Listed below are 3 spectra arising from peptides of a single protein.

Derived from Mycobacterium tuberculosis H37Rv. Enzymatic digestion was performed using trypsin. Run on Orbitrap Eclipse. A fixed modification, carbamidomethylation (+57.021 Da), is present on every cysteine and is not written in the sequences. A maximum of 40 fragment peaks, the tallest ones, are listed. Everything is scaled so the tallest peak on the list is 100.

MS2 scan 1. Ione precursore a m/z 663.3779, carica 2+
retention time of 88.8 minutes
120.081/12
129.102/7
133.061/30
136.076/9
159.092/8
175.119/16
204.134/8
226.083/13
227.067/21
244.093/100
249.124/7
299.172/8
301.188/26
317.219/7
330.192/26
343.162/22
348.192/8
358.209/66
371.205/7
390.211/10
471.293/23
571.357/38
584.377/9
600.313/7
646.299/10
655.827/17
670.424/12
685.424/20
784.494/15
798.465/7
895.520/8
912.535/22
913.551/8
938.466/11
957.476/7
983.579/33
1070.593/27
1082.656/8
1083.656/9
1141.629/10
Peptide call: DQVAQVTLIGPGK, 0.99
Peak assignments:
y2+: 204.134
y3+: 301.188
y4+: 358.209
y5+: 471.293
y6+: 584.377
y7+: 685.424
y8+: 784.494
y11+: 1082.656
b2+: 244.093
b3+: 343.162
y1-H2O+: 129.102
y9-NH3+: 895.520
b2-H2O+: 226.083
b2-NH3+: 227.067
internal-QVA: 299.172
y11+ 13C: 1083.656
Probable co-eluting peptide: WASANQVPVVTR (2+), giving y1+ 175.119, y5+ 571.357, y6+ 670.424, y10+ 1070.593, y11+ 1141.629

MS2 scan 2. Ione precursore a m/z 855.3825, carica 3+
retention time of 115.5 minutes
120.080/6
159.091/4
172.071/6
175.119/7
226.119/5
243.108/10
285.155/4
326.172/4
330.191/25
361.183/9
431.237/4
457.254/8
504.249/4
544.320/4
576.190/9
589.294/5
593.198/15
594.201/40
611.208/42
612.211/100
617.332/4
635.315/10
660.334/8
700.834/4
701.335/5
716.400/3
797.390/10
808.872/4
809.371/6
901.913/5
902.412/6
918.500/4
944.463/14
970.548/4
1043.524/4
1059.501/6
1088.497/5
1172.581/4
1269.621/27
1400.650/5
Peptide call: GNAM(ox)GPAFWSEMPEVFHALDADR, 0.99
Peak assignments:
y1+: 175.119
y3+: 361.183
y5+: 589.294
y6+: 660.334
y7+: 797.390
y8+: 944.463
y9+: 1043.524
y10+: 1172.581
y11+: 1269.621
y11++: 635.315
y12+: 1400.650
y12++: 700.834
y14++: 808.872
y15++: 901.913
y18++: 1059.501
b2+: 172.071
b3+: 243.108
internal-GPA: 226.119
internal-PEV: 326.172
Imm-F: 120.080
Imm-W: 159.091
y12++ 13C: 701.335
y14++ 13C: 809.371
y15++ 13C: 902.412

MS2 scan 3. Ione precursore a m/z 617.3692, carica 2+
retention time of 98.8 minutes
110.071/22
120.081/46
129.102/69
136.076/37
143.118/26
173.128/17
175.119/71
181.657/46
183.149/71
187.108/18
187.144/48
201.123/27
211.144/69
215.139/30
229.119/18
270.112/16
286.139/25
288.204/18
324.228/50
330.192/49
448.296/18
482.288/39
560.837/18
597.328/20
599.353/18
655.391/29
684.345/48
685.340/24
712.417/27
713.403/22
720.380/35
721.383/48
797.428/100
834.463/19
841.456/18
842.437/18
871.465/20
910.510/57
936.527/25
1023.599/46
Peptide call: LPLILSDGHLR, 0.99
Peak assignments:
y1+: 175.119
y2+: 288.204
y4+: 482.288
y6+: 684.345
y7+: 797.428
y8+: 910.510
y9+: 1023.599
b2+: 211.144
b3+: 324.228
a2+: 183.149
internal-LS-CO: 173.128
internal-LS: 201.123
Imm-H: 110.071

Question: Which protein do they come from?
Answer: Possible enoyl-CoA hydratase EchA21 (Enoyl hydrase) (Unsaturated acyl-CoA hydratase) (Crotonase) (echA21, P75019).

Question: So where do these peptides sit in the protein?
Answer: DQVAQVTLIGPGK (14-26), GNAMGPAFWSEMPEVFHALDADR (27-49), LPLILSDGHLR (162-172).

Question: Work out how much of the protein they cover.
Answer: 47 of 274 residues, which is 17%.